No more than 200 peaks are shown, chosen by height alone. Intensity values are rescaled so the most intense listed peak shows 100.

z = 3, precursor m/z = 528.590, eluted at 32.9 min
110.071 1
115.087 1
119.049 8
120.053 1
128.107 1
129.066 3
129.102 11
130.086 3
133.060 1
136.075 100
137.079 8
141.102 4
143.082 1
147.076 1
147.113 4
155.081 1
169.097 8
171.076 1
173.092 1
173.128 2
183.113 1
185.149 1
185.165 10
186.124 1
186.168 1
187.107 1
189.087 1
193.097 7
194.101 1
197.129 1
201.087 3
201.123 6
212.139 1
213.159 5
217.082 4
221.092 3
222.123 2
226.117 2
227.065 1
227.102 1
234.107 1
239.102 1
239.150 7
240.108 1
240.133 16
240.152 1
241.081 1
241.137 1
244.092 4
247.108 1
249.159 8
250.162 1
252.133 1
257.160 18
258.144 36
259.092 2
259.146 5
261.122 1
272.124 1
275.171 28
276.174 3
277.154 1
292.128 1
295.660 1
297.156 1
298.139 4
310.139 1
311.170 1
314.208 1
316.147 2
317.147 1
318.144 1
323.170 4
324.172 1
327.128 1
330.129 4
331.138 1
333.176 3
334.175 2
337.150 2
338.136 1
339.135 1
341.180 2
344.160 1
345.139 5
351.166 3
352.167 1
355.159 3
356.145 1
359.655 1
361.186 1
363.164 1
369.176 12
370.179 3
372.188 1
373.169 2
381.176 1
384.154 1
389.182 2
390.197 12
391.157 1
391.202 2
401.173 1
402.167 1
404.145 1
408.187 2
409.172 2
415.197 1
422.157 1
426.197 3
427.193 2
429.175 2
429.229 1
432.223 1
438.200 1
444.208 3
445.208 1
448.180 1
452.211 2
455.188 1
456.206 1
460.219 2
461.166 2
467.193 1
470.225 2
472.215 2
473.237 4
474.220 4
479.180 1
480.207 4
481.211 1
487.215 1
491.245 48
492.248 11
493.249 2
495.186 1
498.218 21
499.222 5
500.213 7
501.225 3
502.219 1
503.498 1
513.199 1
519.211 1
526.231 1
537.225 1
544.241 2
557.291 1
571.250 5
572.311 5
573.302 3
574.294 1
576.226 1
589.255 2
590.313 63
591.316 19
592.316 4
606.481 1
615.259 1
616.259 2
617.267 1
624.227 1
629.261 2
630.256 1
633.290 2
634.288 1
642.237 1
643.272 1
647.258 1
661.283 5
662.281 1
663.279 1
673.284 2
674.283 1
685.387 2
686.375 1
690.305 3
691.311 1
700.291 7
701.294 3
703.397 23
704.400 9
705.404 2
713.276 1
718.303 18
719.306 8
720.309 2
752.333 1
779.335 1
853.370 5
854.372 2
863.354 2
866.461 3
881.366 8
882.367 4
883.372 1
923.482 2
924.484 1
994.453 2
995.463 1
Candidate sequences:
#1 PAAEEYGYIVTDQK (confidence 0.99)
Modifications: none
Monoisotopic mass: 1582.7515 Da
Bond coverage: 12 of 13
Source protein: Receptor-type tyrosine-protein phosphatase-like N (PTPRN, Q16849)
Residues: 466-479
Precursor neutral mass: 1582.748 Da
Order taken from the database: P1-A2
Fragment assignments: 136.08 is imm. Y | 590.31 is y5 | 491.25 is y4 | 258.14 is y2-NH3 | 275.17 is y2 | 703.40 is y6 | 498.22 is b5 | 591.32 is y5+i | 257.16 is y2-H2O | 718.30 is b7 | 240.13 is b3 | 369.18 is b4 | 390.20 is y3 | 492.25 is y4+i | 129.10 is y1-H2O | 185.17 is int. IV-CO | 704.40 is y6+i | 881.37 is b8 | 137.08 is imm. Y+i | 719.31 is b7+i | 249.16 is int. YI-CO | 169.10 is b2 | 193.10 is int. YG-CO | 700.29 is b7-H2O | 201.12 is int. VT | 345.14 is int. TDQ | 853.37 is a8 | 213.16 is int. IV | 259.15 is y2-NH3+i | 661.28 is b6 | 499.22 is b5+i | 147.11 is y1 | 882.37 is b8+i | 141.10 is a2 | 244.09 is int. DQ | 330.13 is int. AEE | 298.14 is int. VTD-H2O | 217.08 is int. TD | 480.21 is b5-H2O | 592.32 is y5+2i | 473.24 is y4-H2O | 474.22 is y4-NH3 | 201.09 is int. AE | 444.21 is int. VTDQ | 690.31 is a7 | 351.17 is b4-H2O | 276.17 is y2+i | 130.09 is y1-NH3 | 221.09 is int. YG | 370.18 is b4+i | 866.46 is y7 | 701.29 is b7-H2O+i | 373.17 is y3-NH3 | 173.13 is int. VT-CO | 705.40 is y6+2i | 341.18 is a4 | 222.12 is b3-H2O | 391.20 is y3+i | 316.15 is int. VTD | 493.25 is y4+2i | 854.37 is a8+i | 259.09 is int. EE | 720.31 is b7+2i | 863.35 is b8-H2O | 685.39 is y6-H2O | 994.45 is b9 | 334.18 is int. GYI | 470.23 is a5 | 923.48 is y8 | 633.29 is a6 | 295.66 is y5^2 | 115.09 is int. AA-CO | 883.37 is b8+2i | 384.15 is int. YGY | 404.15 is int. EEY-H2O | 277.15 is int. YI | 241.14 is b3+i | 186.17 is int. IV-CO+i | 327.13 is int. TDQ-H2O | 372.19 is y3-H2O | 662.28 is b6+i | 241.08 is int. EE-H2O | 481.21 is b5-H2O+i | 686.38 is y6-NH3 | 272.12 is int. AAE | 189.09 is int. TD-CO | 422.16 is int. EEY | 643.27 is b6-H2O | 691.31 is a7+i | 445.21 is int. VTDQ+i | 183.11 is int. VT-H2O | 995.46 is b9+i | 194.10 is int. YG-CO+i | 173.09 is int. AE-CO | 143.08 is int. AA | 352.17 is b4-H2O+i | 250.16 is int. YI-CO+i | 924.48 is y8+i | 317.15 is int. VTD+i | 634.29 is a6+i | 314.21 is int. IVT | 513.20 is int. EYGY | 212.14 is a3

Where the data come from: The sample was prepared from Homo sapiens. Protein digestion was performed with trypsin. The technique used to fragment the peptides was HCD.